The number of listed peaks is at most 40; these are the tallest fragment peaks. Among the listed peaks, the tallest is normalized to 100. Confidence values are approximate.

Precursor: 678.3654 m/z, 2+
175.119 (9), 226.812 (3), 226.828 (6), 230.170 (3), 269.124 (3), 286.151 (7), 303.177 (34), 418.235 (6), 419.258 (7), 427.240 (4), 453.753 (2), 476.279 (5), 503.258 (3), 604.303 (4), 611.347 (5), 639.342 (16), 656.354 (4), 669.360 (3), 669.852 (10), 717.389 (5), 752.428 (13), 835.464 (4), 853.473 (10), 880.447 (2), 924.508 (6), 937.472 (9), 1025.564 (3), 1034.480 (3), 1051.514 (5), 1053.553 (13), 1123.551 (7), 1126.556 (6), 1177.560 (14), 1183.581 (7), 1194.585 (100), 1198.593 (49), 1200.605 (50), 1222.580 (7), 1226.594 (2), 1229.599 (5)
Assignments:
175.12,y1 +R
303.18,y2 +Q
503.26,y4 +AE
604.30,y5 +T
717.39,y6 +L
880.45,y7 +Y
937.47,y8 +G
419.26,b1 +(tmtpro)-N
476.28,b2 +G
639.34,b3 +Y
752.43,b4 +L
853.47,b5 +T
924.51,b6 +A
1053.55,b7 +E
286.15,y2-17
835.46,b5-18
611.35,a3
1025.56,a7
669.36,parent-18^2
669.85,parent-17^2
Interpretation: (tmtpro)-NGYLTAEQR, near certain
Calculated monoisotopic mass: 1354.7166 Da | Precursor error: -0.2 ppm | Share of listed intensity explained: 37% | Cleavages seen: 8 of 8 | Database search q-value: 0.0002 | Precursor neutral mass: 1354.716 Da | Order not shown by the fragments: none

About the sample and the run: The peptides come from proteins digested with trypsin. Mass spectrometer used: Orbitrap Fusion Lumos.